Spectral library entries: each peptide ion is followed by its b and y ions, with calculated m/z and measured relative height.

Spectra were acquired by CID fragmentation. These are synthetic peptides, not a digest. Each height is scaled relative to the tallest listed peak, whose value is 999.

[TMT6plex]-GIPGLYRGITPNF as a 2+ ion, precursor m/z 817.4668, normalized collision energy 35
287.192 150 b1
377.182 70 y3
400.276 290 b2
478.230 30 y4
493.803 40 b7++
522.314 10 b8++
554.350 20 b4
578.856 40 b9++
629.379 80 b10++
667.434 60 b5
677.906 20 b11++
734.927 370 b12++
804.436 10 y7
830.497 40 b6
967.500 50 y8
986.598 30 b7
1080.584 10 y9
1137.605 40 y10
1156.704 50 b9
1234.658 999 y11
1257.752 110 b10
1347.742 30 y12

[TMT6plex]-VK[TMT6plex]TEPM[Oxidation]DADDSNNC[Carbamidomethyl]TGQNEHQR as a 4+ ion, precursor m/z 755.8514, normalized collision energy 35
290.139 125 y7+++
303.178 208 y2
329.239 83 b1
342.165 42 y5++
377.165 42 y9+++
394.276 83 b3++
406.194 42 y6++
434.705 125 y7++
440.236 333 y3
458.797 999 b4++
485.228 125 y8++
520.547 42 y13+++
565.244 208 y9++
569.279 208 y4
580.841 166 b6++
582.568 42 y15+++
622.265 333 y10++
638.355 458 b7++
669.922 125 y17+++
673.873 291 b8++
679.287 208 y11++
683.322 458 y5
686.497 83 b2
702.273 624 y18+++
722.803 458 y12++
731.387 874 b9++
780.316 125 y13++
788.900 624 b10++
811.381 125 y6
832.416 250 b11++
868.402 500 y7
873.348 208 y15++
889.438 250 b12++
898.056 166 y21+++
906.743 166 b20+++
916.587 166 b4
930.862 83 y16++
946.459 291 b13++
949.429 416 b21+++
969.450 333 y8
1013.640 42 b5
1026.474 166 b14++
1052.906 375 y18++
1076.998 42 b15++
1129.480 125 y9
1169.538 42 b17++
1291.081 42 b19++

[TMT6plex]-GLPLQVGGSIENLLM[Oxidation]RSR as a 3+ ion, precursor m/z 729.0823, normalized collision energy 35
400.276 666 b2
610.413 333 b4
738.471 666 b5
893.486 999 y16++

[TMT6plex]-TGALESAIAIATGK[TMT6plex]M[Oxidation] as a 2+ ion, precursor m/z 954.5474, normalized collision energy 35
459.276 166 b3
681.380 83 y4
701.403 333 b5
752.417 166 y5
788.435 166 b6
789.442 416 y14++
859.472 333 b7
865.501 166 y6
872.024 999 b14++
936.539 749 y7
972.556 250 b8
1043.593 250 b9
1049.623 83 y8
1156.677 250 b10
1207.692 83 y10
1227.715 83 b11
1336.734 83 y11

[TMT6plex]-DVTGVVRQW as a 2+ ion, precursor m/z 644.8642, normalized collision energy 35
205.097 10 y1
333.156 30 y2
344.200 30 y5++
345.197 509 b1
372.711 10 y6++
444.266 170 b2
472.769 140 y8++
478.790 999 b7++
489.257 60 y3
542.819 320 b8++
545.313 190 b3
588.325 80 y4
602.335 230 b4
687.394 40 y5
701.403 679 b5
744.415 200 y6
800.472 440 b6
845.463 360 y7
944.531 549 y8
956.573 60 b7

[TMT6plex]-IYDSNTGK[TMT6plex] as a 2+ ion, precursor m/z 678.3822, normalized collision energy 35
343.254 210 b1
376.276 100 y1
433.297 110 y2
506.318 130 b2
507.259 30 y7++
534.345 90 y3
621.345 999 b3
648.388 90 y4
708.377 60 b4
735.420 909 y5
822.419 60 b5
850.447 200 y6
923.467 40 b6
980.489 70 b7
1013.510 430 y7

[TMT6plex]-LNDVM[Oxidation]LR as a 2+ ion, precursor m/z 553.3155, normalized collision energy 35
175.119 40 y1
288.203 20 y2
343.254 50 b1
457.297 30 b2
534.307 609 y4
572.324 999 b3
649.334 20 y5
671.393 110 b4
763.377 50 y6
818.428 100 b5
931.512 70 b6

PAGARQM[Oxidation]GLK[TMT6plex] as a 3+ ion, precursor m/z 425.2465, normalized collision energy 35
169.097 80 b2
226.119 10 b3
347.212 10 y4++
364.679 30 b7++
376.276 130 y1
393.190 40 b8++
411.241 40 y5++
449.732 30 b9++
453.257 10 b5
489.360 60 y2
524.810 40 y7++
546.381 50 y3
553.321 989 y8++
581.315 20 b6
588.840 999 y9++